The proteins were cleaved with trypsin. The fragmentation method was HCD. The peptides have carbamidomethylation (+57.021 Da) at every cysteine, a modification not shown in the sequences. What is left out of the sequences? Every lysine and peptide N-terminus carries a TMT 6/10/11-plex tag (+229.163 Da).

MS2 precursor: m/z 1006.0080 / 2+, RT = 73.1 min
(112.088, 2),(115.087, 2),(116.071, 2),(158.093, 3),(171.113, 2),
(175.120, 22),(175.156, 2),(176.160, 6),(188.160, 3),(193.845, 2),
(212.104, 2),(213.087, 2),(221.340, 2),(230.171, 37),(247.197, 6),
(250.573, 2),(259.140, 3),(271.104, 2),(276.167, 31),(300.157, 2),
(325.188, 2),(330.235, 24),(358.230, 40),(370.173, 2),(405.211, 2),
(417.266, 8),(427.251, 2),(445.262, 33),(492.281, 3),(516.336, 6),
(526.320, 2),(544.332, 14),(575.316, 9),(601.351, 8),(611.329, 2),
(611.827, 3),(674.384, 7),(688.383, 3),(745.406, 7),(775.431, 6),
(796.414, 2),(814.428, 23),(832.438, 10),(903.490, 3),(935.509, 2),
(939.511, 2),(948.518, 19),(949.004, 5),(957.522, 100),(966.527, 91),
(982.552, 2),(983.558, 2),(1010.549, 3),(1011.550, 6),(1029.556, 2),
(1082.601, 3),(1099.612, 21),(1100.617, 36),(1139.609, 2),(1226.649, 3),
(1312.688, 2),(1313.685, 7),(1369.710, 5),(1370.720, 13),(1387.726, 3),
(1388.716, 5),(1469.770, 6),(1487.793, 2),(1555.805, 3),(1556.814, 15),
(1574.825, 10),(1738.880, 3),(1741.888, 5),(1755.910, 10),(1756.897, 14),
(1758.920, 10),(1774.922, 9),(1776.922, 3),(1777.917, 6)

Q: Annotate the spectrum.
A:
175.120: y1 +R
276.167: y2 +T
405.211: y3 +E
575.316: y5 +GL
674.384: y6 +V
775.431: y7 +T
903.490: y8 +Q
1099.612: y10 +PV
358.230: b1 +Q
445.262: b2 +S
544.332: b3 +V
601.351: b4 +G
688.383: b5 +S
745.406: b6 +G
158.093: y1-17
259.140: y2-17
1312.688: y13-98
1369.710: y14-98
1555.805: y16-98
427.251: b2-18
526.320: b3-18
814.428: b7-98
1010.549: b9-98
330.235: a1
417.266: a2
516.336: a3
300.157: int GLE
325.188: int PVQ
112.088: imm. R-17
230.171: tag ion

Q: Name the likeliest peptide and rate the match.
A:
1. QSVGSGS[Phospho]PVQTVGLETR	99%

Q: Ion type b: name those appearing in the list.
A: b1, b2, b3, b4, b5 and b6.